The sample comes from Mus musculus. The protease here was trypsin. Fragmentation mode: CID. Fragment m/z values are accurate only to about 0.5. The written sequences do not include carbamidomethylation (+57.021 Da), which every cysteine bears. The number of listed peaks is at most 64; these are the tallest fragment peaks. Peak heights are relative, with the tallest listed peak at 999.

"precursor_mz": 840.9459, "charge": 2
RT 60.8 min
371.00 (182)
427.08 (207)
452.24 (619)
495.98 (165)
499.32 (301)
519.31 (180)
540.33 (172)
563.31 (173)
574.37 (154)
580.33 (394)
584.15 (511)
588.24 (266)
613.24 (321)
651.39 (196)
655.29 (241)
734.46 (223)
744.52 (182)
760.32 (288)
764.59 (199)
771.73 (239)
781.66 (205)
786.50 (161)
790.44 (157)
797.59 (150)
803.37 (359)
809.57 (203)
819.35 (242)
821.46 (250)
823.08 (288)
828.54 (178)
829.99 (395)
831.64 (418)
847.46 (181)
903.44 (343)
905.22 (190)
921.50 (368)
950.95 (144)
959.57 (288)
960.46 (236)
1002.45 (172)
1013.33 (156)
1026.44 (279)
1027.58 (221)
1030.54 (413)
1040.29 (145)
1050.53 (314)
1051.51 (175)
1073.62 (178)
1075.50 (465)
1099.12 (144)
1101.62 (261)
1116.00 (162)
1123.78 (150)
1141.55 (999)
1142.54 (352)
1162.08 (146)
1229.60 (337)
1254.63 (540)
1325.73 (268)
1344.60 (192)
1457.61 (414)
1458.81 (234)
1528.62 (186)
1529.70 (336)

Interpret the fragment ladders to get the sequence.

The precursor is at m/z 840.9459, its charge is 2+, and its neutral mass is 1679.877 Da.

y series from the C-terminal end, starting value H2O + H+ (19.018):
y ion 452.24: +433.22 = a stretch of undetermined residues
y ion 580.33: +128.09 = K/Q
y ion 651.39: +71.06 = A
y ion 764.59: +113.20 = L/I
y ion 1026.44: +261.85 = a gap, perhaps D + F, or D + M(+15.99), or M + M, or V + Y
y ion 1141.55: +115.11 = D
y ion 1254.63: +113.08 = L/I
y ion 1325.73: +71.10 = A
Between the last y ion and the whole peptide (MH+): 355.15 = a stretch of undetermined residues

b ions: N-terminus first, starting mass one proton (1.007):
b ion 540.33: +539.32 = a stretch of undetermined residues
b ion 655.29: +114.96 = D
b ion 1030.54: +375.25 = a stretch of undetermined residues
b ion 1101.62: +71.08 = A
b ion 1229.60: +127.98 = K/Q
b ion 1344.60: +115.00 = D
b ion 1457.61: +113.01 = L/I
b ion 1528.62: +71.01 = A
Last b -> MH+ - H2O (whole peptide): 134.25 = a stretch of undetermined residues

Partial sequence: <355.15>ALD<261.85>LA(K/Q)DLA<134.25>. Read L as L or I.

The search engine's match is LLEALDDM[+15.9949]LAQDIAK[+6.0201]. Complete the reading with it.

The gap of 355.15 is LLE, calculated 355.211.
The gap of 261.85 is DM[+15.9949], calculated 262.062.
The gap of 134.25 is K[+6.0201], calculated 134.115.
Whole peptide: calculated 1679.875 Da, measured 1679.877.

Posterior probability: 99%
Fragment ions: y(4) (452.24); b(5) (540.33); y(5)-NH3 (563.31); y(5) (580.33); y(6) (651.39); b(6) (655.29); y(7) (764.59); precursor-H2O 2+ (831.64); y(9) (1026.44); y(9) isotope (1027.58); b(9) (1030.54); b(10) (1101.62); y(10) (1141.55); y(10) isotope (1142.54); b(11) (1229.60); y(11) (1254.63); y(12) (1325.73); b(12) (1344.60); b(13) (1457.61); b(13) isotope (1458.81); b(14) (1528.62)